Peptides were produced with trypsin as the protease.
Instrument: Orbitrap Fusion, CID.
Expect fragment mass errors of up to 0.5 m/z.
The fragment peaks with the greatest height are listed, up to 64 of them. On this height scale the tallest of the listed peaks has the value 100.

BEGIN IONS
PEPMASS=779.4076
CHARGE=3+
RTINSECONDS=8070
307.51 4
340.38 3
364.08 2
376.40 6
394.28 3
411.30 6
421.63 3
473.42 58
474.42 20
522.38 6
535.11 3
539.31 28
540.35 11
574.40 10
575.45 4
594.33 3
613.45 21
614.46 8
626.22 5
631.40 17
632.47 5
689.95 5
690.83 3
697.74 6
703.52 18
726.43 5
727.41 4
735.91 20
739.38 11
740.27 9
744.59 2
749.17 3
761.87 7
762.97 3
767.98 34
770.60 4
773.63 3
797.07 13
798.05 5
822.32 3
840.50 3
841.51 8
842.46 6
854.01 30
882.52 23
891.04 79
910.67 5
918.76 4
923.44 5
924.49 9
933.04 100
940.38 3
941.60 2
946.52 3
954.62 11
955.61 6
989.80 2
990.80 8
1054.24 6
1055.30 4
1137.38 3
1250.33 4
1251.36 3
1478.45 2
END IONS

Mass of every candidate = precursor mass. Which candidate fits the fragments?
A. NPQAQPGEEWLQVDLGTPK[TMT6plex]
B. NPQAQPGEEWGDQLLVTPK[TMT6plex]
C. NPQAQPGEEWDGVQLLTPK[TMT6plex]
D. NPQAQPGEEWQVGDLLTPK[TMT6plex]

The answer is A, NPQAQPGEEWLQVDLGTPK[TMT6plex]. b and y ions with a match: 11 for A, 8 for B, 8 for C and 8 for D.

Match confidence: 0.99
Peaks accounted for: 376.40 (y1), 394.28 (b4-NH3), 411.30 (b4), 473.42 (y2), 474.42 (y2 iso1), 522.38 (b5-NH3), 539.31 (b5), 540.35 (b5 iso1), 574.40 (y3), 575.45 (y3 iso1), 613.45 (y4-H2O), 631.40 (y4), 632.47 (y4 iso1), 689.95 (b12²⁺), 726.43 (y5-H2O), 739.38 (b13²⁺), 744.59 (y5), 797.07 (b14²⁺), 841.51 (y6-H2O), 842.46 (y6-H2O iso1), 954.62 (y15-H2O²⁺)